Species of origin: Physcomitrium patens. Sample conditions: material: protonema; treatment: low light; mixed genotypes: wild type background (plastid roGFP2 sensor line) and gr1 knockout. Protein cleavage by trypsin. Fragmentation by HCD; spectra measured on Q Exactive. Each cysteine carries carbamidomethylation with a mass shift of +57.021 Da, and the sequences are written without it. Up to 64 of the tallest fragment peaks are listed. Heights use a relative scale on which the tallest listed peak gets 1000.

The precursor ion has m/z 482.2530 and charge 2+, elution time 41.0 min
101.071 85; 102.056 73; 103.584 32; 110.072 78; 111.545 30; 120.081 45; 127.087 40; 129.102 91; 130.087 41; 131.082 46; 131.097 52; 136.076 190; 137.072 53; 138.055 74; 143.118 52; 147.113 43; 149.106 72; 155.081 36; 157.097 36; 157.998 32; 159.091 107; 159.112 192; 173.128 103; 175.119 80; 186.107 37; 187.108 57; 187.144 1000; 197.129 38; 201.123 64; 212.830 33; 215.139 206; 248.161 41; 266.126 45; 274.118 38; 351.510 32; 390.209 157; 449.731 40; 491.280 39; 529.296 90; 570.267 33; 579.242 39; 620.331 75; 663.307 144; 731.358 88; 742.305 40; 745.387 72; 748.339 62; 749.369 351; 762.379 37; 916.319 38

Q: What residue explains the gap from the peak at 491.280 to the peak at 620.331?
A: Difference 129.051, in line with glutamate (E) (residue mass 129.043).

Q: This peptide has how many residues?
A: Residues: 9.

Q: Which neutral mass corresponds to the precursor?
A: It is 962.491 Da, since (m/z − 1.00728) × 2 gives that value.

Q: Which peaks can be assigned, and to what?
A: 102.056 is imm. E, 129.102 is y1-H2O, 130.087 is y1-NH3, 147.113 is y1, 159.112 is int SV-CO, 187.108 is int SV, 187.144 is a2, 197.129 is b2-H2O, 215.139 is b2, 491.280 is y5, 620.331 is y6, 731.358 is y7-H2O, 749.369 is y7

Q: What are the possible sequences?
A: TLEEGTSVK
Chance of being right: 98%
Alternative assignments: none found

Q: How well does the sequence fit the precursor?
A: Calc. m/z 482.2533, error -0.6 ppm.

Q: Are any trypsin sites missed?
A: No, none.